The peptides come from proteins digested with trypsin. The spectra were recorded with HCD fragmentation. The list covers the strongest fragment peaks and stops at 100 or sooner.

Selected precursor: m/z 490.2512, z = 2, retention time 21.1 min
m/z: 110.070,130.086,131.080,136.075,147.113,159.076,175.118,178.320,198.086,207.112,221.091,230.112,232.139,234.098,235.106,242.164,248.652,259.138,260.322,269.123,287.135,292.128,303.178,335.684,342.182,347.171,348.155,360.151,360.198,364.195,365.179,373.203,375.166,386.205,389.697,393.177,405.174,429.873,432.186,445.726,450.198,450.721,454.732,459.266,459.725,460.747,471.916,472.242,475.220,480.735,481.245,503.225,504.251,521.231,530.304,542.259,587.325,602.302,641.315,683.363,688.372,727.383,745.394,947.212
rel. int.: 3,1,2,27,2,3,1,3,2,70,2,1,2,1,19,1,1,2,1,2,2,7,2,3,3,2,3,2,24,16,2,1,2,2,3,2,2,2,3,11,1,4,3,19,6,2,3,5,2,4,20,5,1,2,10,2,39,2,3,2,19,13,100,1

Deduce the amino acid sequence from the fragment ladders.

The precursor sits at m/z 490.2512 with charge 2+, so the neutral mass is 978.488 Da.

y series, reading in from the C-terminus, initial value water plus a proton (19.018):
y1 175.118: +156.100 = R
y2 232.139: +57.021 = G
y3 303.178: +71.039 = A
y4 360.198: +57.020 = G
y5 459.266: +99.068 = V
y6 530.304: +71.038 = A
y7 587.325: +57.021 = G
y8 688.372: +101.047 = T
y9 745.394: +57.022 = G
Subtract the last y ion from the whole peptide (MH+): 234.10 = maybe A + Y, or F + S, or H + P; order not shown

b series, N-terminal residue first, counted from a proton (1.007):
b2 235.106: +234.099 = maybe A + Y, or F + S, or H + P; order not shown
b3 292.128: +57.022 = G
b4 393.177: +101.049 = T
b5 450.198: +57.021 = G
b6 521.231: +71.033 = A

Reading, N- to C-terminus: (234.099 Da)GTGAVGAGR (unresolved stretches are given as masses).

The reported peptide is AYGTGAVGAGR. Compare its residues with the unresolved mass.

Gap 234.099 -> AY (234.100)
Calculated mass 978.488 Da; observed 978.488 Da.

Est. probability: 99%
Labelled peaks:
* 131.080 = int(GT-CO)
* 136.075 = imm(Y)
* 159.076 = int(GT)
* 175.118 = y1
* 207.112 = a2
* 221.091 = int(YG)
* 230.112 = int(TGA)
* 232.139 = y2
* 235.106 = b2
* 287.135 = int(GTGA)
* 292.128 = b3
* 303.178 = y3
* 335.684 = y8-H2O++
* 360.198 = y4
* 364.195 = y9-H2O++
* 365.179 = a4
* 373.203 = y9++
* 375.166 = b4-H2O
* 393.177 = b4
* 432.186 = b5-H2O
* 445.726 = y10-H2O++
* 450.198 = b5
* 454.732 = y10++
* 459.266 = y5
* 481.245 = parent-H2O++
* 503.225 = b6-H2O
* 521.231 = b6
* 530.304 = y6
* 587.325 = y7
* 688.372 = y8
* 727.383 = y9-H2O
* 745.394 = y9